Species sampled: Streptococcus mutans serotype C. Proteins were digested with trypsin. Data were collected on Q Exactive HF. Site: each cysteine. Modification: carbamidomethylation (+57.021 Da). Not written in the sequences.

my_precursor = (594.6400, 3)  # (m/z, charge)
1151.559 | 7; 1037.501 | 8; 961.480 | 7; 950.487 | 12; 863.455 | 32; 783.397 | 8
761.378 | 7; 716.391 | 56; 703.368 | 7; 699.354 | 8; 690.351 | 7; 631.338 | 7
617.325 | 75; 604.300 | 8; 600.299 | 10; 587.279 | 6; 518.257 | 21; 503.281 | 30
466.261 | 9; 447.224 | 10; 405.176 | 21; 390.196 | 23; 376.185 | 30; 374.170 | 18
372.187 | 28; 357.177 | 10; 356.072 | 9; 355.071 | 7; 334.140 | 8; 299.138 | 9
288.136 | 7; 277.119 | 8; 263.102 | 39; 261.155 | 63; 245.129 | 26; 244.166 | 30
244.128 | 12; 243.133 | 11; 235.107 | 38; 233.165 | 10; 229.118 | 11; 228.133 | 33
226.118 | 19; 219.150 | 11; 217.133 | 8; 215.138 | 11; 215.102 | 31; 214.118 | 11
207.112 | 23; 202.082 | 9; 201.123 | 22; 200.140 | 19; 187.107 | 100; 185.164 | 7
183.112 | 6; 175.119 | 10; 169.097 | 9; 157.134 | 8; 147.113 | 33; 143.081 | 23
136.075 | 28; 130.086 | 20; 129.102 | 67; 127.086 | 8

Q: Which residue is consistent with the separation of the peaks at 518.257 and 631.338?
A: The observed gap, 113.081, agrees with the residue mass of leucine or isoleucine (L/I), 113.084.

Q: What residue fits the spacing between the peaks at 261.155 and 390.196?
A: The gap equals 129.041 and corresponds to glutamate (E), which has a residue mass of 129.043.

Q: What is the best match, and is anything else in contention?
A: AAIDFLNSSFVNLENK [near certain, 99%]

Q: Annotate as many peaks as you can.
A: 129.102 [y1-H2O]; 130.086 [y1-NH3]; 143.081 [b2]; 147.113 [y1]; 244.128 [y2-NH3]; 261.155 [y2]; 357.177 [int NLE]; 372.187 [y3-H2O]; 376.185 [int IDF]; 390.196 [y3]; 447.224 [int AIDF]; 503.281 [y4]; 518.257 [b5]; 600.299 [y5-NH3]; 617.325 [y5]; 631.338 [b6]; 699.354 [y6-NH3]; 716.391 [y6]; 863.455 [y7]; 950.487 [y8]; 1151.559 [y10]